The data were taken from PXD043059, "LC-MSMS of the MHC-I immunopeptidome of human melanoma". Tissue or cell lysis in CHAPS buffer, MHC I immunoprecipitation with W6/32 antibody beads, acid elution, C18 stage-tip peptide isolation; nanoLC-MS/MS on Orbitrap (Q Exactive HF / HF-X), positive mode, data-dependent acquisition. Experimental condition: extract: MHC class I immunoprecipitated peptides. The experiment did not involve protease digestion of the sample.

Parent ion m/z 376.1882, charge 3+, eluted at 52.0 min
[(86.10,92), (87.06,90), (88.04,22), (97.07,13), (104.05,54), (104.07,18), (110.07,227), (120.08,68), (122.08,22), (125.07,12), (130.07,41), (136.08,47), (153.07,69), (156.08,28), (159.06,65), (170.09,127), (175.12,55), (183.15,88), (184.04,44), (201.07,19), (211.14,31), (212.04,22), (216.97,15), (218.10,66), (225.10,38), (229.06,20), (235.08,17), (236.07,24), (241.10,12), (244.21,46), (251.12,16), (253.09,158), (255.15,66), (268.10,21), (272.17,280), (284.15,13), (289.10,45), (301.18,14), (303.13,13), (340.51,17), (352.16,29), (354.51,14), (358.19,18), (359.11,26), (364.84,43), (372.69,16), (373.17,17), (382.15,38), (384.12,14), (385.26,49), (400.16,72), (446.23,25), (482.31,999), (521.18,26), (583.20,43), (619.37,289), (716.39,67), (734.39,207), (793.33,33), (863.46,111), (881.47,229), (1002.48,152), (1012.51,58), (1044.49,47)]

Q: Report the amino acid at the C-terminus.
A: R, that is, arginine.

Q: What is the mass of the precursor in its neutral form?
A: Using (m/z − 1.00728) × 3, the mass is 1125.543 Da.

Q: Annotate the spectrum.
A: 482.31 [y4] | 619.37 [y5] | 272.17 [y2] | 881.47 [y7] | 110.07 [imm H] | 734.39 [y6] | 253.09 [DH internal] | 863.46 [y7-H2O] | 86.10 [imm L/I] | 87.06 [a1] | 183.15 [PI-CO internal] | 400.16 [FDH internal] | 120.08 [imm F] | 716.39 [y6-H2O] | 255.15 [y2-NH3] | 218.10 [a2] | 1012.51 [y8] | 175.12 [y1] | 104.05 [imm M] | 385.26 [y3] | 225.10 [DH-CO internal] | 211.14 [PI internal] | 88.04 [imm D] | 229.06 [b2-NH3]

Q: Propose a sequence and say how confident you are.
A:
1. NMFDHPIPR (confident)